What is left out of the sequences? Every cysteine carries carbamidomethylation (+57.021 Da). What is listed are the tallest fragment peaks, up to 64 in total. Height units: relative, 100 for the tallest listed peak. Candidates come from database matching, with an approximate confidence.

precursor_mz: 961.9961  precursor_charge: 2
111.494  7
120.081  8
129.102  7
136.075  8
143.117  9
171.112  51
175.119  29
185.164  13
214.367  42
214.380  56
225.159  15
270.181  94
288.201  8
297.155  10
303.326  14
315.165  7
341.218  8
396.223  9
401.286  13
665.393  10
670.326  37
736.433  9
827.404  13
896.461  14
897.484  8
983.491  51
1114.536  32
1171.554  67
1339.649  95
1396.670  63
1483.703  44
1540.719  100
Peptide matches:
- VAVIGSGPAGMSCATYLLR [firm, 99%]
Modified residues: only the fixed ones
Error: +1.2 ppm
Intensity explained: 80%
Cleavages seen: 15 of 18
Protein: Glutamate synthase [NADPH] small chain (NAMH_1054, B9L9Z5)
Position in protein: 157-175
Measured neutral mass: 1921.978 Da
Peak annotations:
m/z 136.075: imm Y
m/z 143.117: a2
m/z 171.112: b2
m/z 175.119: y1
m/z 270.181: b3
m/z 288.201: y2
m/z 315.165: int IGSG
m/z 341.218: int AVIG
m/z 401.286: y3
m/z 665.393: y5
m/z 670.326: y12++
m/z 736.433: y6
m/z 827.404: y16++
m/z 896.461: y7
m/z 983.491: y8
m/z 1114.536: y9
m/z 1171.554: y10
m/z 1339.649: y12
m/z 1396.670: y13
m/z 1483.703: y14
m/z 1540.719: y15

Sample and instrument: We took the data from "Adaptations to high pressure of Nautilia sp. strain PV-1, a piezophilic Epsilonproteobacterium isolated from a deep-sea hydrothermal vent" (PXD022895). Species: Nautilia sp. PV-1. Conditions of this sample: strain: PV-1; material: cells; genome: NZ_CP026530. Enzymatic digestion was performed using trypsin. Spectra were acquired on Q Exactive HF.